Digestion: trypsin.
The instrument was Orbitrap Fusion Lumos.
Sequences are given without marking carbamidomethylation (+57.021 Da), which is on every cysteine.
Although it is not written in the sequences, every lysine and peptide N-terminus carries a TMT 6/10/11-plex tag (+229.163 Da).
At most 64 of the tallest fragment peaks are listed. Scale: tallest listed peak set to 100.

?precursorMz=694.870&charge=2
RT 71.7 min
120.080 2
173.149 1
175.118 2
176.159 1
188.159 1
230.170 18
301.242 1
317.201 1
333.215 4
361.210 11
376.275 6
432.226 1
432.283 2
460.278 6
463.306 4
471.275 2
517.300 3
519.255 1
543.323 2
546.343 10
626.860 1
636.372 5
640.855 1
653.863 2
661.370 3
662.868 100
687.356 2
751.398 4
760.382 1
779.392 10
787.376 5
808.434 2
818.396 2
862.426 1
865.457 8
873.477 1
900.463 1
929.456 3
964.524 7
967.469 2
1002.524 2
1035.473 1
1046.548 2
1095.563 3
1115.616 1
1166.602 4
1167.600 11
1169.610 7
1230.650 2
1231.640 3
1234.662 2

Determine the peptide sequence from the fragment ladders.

In neutral form, the 2+ precursor at m/z 694.870 has a mass of 1387.725 Da.

y ions, from the C-terminus, starting at water plus a proton (19.018):
y1 376.275: +357.257 = K(+229.16)
y2 463.306: +87.031 = S
y? 929.456: +466.150 = a gap (residues unknown)
The gap from the last y ion to the whole peptide (MH+) is 459.28, which corresponds to tentatively M + V, after taking off the terminal +229.16, order unknown

Starting from a proton (1.007), the b series reads from the N-terminus:
b1 361.210: +360.203 = M with the terminal +229.16
b2 460.278: +99.068 = V
b3 517.300: +57.022 = G
b5 779.392: +262.092 = tentatively D + F, or M + M, order unknown
Final b -> MH+ less water: 591.33 = a gap (residues unknown)

Across the two ladders, b 779.392 to the complement of y 463.306: 147.04 = M(+15.99)

Putting the steps together: MVG(262.092 Da)M(+15.99)SK. This is not a full sequence.

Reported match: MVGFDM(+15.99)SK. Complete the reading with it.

262.092 = FD (calculated 262.095)
The whole peptide comes to 1387.725 Da, against 1387.725 measured.

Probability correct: 99%
Peak annotations: y1 (376.28) | y2 (463.31) | y6 (929.46) | b1 (361.21) | b2 (460.28) | b3 (517.30) | b5 (779.39) | y3-CH4SO (546.34) | y4-CH4SO (661.37) | y5-CH4SO (808.43) | y6-CH4SO (865.46) | y7-CH4SO (964.52) | b6-CH4SO (862.43) | a1 (333.22) | a2 (432.28) | a5 (751.40) | precursor-CH4SO^2+ (662.87) | imm. F (120.08) | whole tag (230.17)